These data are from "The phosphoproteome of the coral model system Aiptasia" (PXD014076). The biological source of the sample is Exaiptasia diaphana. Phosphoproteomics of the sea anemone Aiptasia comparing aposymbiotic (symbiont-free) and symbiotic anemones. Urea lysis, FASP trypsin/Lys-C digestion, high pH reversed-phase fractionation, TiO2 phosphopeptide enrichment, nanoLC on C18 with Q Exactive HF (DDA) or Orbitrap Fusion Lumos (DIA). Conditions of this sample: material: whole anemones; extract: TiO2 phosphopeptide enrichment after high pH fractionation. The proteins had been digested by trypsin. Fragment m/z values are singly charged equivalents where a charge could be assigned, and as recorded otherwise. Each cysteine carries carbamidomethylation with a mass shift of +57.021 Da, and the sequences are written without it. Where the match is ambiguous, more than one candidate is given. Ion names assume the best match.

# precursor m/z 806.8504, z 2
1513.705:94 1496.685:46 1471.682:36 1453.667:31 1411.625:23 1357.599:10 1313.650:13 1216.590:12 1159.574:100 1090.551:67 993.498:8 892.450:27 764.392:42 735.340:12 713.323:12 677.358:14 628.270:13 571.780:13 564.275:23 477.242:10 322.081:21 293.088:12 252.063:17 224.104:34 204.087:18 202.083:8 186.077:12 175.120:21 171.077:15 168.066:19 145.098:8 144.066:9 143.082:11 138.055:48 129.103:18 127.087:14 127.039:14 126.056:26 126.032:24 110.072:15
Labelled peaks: [(175.120, "y1 +R"), (477.242, "y5"), (564.275, "y6 +S"), (677.358, "y7 +L"), (764.392, "y8 +S"), (892.450, "y9 +Q"), (993.498, "y10 +T"), (1090.551, "y11 +P"), (1411.625, "y14 +PGS(ph)"), (202.083, "b2 +SN"), (1159.574, "y12-H3PO4"), (1216.590, "y13-H3PO4"), (1313.650, "y14-H3PO4"), (322.081, "internal PGS(ph)")]
Sequence: SNPGS(ph)PTQSLSASSGR [high]
Modifications: phosphorylation on S5
Calculated mass: 1611.6890 Da
Intensity explained: 40%
Cleavages seen: 9 of 15
Species: Exaiptasia diaphana
Measured neutral mass: 1611.686 Da
Order not fixed by the main ion series: S1-N2, P3-S5, A12-G15